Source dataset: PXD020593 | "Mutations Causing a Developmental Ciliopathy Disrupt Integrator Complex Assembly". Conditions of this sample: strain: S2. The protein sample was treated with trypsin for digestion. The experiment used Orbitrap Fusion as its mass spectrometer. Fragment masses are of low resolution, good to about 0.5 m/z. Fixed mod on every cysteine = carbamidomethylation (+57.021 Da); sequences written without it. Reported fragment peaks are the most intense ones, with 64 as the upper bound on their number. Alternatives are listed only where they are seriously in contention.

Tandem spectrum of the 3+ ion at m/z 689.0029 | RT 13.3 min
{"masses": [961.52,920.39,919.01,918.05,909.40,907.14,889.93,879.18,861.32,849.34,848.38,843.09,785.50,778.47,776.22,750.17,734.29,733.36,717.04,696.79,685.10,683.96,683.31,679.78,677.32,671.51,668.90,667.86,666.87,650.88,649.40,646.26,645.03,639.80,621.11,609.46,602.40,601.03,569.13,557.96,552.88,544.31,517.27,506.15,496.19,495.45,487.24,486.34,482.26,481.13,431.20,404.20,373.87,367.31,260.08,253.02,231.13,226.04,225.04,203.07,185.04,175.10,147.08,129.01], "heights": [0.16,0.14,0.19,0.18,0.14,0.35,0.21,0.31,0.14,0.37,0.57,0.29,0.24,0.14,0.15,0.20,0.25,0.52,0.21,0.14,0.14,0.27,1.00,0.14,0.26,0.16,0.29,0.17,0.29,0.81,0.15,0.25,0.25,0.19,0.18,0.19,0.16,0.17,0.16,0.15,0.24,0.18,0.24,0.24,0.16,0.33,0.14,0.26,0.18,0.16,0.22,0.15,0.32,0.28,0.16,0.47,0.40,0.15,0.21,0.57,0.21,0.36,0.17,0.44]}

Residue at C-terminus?
Arginine [R].

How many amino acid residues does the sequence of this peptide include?
Its length is 17 residues.

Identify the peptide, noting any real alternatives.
{"DHKDHIDENLDSELTKR": 0.99}

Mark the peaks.
175.10: y1
225.04: a2
253.02: b2
367.31: y6++
373.87: b6++
404.20: y3
431.20: b7++
481.13: y8++
495.45: b8++
496.19: b4
517.27: y4
552.88: b9++
609.46: b10++
646.26: y5
650.88: y16+++
666.87: b11++
683.31: prec-H2O+++
717.04: y12++
733.36: y6
734.29: y6 iso1
785.50: y13++
843.09: y14++
848.38: y7
849.34: y7 iso1
861.32: b7
907.14: y15++
961.52: y8

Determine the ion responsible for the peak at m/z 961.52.
The peak at m/z 961.52 belongs to y8, i.e. the last 8 residues (LDSELTKR), charge 1+.

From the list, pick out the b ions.
b2, b4, b6, b7, b8, b9, b10 and b11.

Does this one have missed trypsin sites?
2: after K3 and K16.

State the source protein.
IP09819p (Dmel\CG15602, Q4QQ70, Drosophila melanogaster), residues 122 to 138.